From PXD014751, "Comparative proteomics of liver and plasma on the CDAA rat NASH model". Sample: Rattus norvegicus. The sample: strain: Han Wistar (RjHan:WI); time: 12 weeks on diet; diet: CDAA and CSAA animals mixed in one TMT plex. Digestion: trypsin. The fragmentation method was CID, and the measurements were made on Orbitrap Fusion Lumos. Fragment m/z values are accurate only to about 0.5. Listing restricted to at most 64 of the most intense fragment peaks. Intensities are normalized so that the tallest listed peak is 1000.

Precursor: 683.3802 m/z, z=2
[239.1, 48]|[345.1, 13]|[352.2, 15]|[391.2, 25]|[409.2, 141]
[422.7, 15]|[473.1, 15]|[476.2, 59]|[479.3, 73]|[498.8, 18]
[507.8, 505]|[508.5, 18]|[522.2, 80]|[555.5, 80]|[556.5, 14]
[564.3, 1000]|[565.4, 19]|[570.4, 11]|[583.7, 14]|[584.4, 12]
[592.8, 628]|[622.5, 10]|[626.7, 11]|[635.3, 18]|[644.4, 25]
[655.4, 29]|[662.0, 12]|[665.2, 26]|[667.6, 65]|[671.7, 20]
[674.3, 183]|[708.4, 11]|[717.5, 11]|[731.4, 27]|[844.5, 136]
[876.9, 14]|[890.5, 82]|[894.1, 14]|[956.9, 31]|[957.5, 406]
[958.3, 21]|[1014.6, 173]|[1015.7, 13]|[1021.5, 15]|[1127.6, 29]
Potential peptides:
1. (tmt)-VNNSSLIGLGY - 0.99
Calculated monoisotopic mass: 1364.7503 Da; Mass error: -3.2 ppm; Intensity explained: 32%; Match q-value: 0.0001; Protein's organism: Rattus norvegicus; Observed mass: 1364.746 Da; Peptide ends: one end was not made by the enzyme; Order not fixed by the main ion series: V1-S4, G10-Y11
Assignments:
[239.1, 48] = y2|[345.1, 13] = ?|[352.2, 15] = y3|[391.2, 25] = y4-H2O|[409.2, 141] = y4
[422.7, 15] = ?|[473.1, 15] = ?|[476.2, 59] = ?|[479.3, 73] = ?|[498.8, 18] = ?
[507.8, 505] = ?|[508.5, 18] = ?|[522.2, 80] = y5|[555.5, 80] = ?|[556.5, 14] = ?
[564.3, 1000] = ?|[565.4, 19] = ?|[570.4, 11] = ?|[583.7, 14] = ?|[584.4, 12] = ?
[592.8, 628] = ?|[622.5, 10] = ?|[626.7, 11] = ?|[635.3, 18] = ?|[644.4, 25] = b4
[655.4, 29] = ?|[662.0, 12] = ?|[665.2, 26] = ?|[667.6, 65] = ?|[671.7, 20] = ?
[674.3, 183] = precursor-H2O²⁺|[708.4, 11] = ?|[717.5, 11] = ?|[731.4, 27] = b5|[844.5, 136] = b6
[876.9, 14] = ?|[890.5, 82] = ?|[894.1, 14] = ?|[956.9, 31] = ?|[957.5, 406] = b7
[958.3, 21] = b7 isotope|[1014.6, 173] = b8|[1015.7, 13] = b8 isotope|[1021.5, 15] = ?|[1127.6, 29] = b9